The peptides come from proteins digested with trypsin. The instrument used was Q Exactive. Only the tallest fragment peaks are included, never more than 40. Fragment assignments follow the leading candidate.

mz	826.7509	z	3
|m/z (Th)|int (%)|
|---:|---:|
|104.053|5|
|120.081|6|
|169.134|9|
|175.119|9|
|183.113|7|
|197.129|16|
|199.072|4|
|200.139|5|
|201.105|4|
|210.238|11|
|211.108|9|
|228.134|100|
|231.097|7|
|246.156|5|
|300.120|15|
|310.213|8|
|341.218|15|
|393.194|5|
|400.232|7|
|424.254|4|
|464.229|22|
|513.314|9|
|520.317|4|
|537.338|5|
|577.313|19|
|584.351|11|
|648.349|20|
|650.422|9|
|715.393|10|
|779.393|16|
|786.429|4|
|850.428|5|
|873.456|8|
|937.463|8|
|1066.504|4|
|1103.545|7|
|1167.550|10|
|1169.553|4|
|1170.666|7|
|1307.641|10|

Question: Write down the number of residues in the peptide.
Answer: It contains 24 residues.

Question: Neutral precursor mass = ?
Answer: The calculation (m/z − 1.00728) × 3 returns 2477.231 Da.

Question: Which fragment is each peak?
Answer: 104.053 (imm. M), 169.134 (int. PV-CO), 175.119 (y1), 197.129 (int. PV), 200.139 (a2), 211.108 (b2-NH3), 228.134 (b2), 231.097 (int. TE), 246.156 (y2), 310.213 (int. IPV), 341.218 (b3), 393.194 (y3), 400.232 (y4-CH4SO), 424.254 (int. NIPV), 464.229 (y4), 513.314 (y5-CH4SO), 520.317 (b5-NH3), 537.338 (b5), 577.313 (y5), 584.351 (y6-CH4SO), 648.349 (y6), 650.422 (b6), 715.393 (y7-CH4SO), 779.393 (y7), 786.429 (y8-CH4SO), 850.428 (y8), 873.456 (y9-CH4SO), 937.463 (y9), 1066.504 (y10), 1103.545 (y11-CH4SO), 1167.550 (y11)

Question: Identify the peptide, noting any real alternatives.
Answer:
* LNIPVISAGMDTVTESAMAIAM[+15.9949]AR	0.99

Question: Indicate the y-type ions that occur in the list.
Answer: y1, y2, y3, y4, y5, y6, y7, y8, y9, y10 and y11.